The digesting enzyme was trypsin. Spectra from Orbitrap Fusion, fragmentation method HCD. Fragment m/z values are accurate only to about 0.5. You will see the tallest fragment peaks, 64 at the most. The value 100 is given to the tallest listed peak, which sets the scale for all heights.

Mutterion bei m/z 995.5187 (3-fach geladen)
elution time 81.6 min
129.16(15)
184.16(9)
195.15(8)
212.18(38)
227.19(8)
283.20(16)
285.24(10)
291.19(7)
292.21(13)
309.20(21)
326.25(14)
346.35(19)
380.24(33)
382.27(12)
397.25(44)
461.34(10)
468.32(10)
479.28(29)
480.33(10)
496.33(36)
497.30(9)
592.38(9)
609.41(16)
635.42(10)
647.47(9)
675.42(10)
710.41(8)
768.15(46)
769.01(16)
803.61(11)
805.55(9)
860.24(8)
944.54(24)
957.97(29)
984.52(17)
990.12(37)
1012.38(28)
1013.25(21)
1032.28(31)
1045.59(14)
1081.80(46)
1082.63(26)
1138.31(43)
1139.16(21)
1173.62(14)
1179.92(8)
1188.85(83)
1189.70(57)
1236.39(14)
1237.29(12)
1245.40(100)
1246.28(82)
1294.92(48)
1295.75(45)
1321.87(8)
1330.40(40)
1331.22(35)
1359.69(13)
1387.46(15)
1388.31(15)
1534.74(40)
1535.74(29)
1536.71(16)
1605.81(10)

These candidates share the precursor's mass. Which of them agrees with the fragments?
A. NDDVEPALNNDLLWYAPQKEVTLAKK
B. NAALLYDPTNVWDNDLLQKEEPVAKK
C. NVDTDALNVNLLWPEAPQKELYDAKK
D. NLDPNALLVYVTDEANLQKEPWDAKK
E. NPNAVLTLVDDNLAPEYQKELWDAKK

E: NPNAVLTLVDDNLAPEYQKELWDAKK. Count the b and y ions that match: 2 for A, 2 for B, 4 for C, 4 for D and 23 for E.

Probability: 0.99
Peak identities:
- y21++, 1245.40
- y20++, 1188.85
- y22++, 1294.92
- y12++, 768.15
- y18++, 1081.80
- b4, 397.25
- y19++, 1138.31
- y12, 1534.74
- y23++, 1330.40
- b2, 212.18
- b5, 496.33
- b4-NH3, 380.24
- y17++, 1032.28
- y12 13C, 1535.74
- b5-NH3, 479.28
- b3-NH3, 309.20
- y3, 346.35
- b18++, 984.52
- b6, 609.41
- y24++, 1387.46
- y1-H2O, 129.16
- b3, 326.25
- y21-H2O++, 1236.39
- y13++, 803.61
- y4, 461.34
- a5, 468.32
- y13, 1605.81
- b5-NH3 13C, 480.33
- a2, 184.16
- y5, 647.47
- b5 13C, 497.30
- b8-H2O, 805.55
- b6-NH3, 592.38
- b7, 710.41
- y14++, 860.24
- b2-NH3, 195.15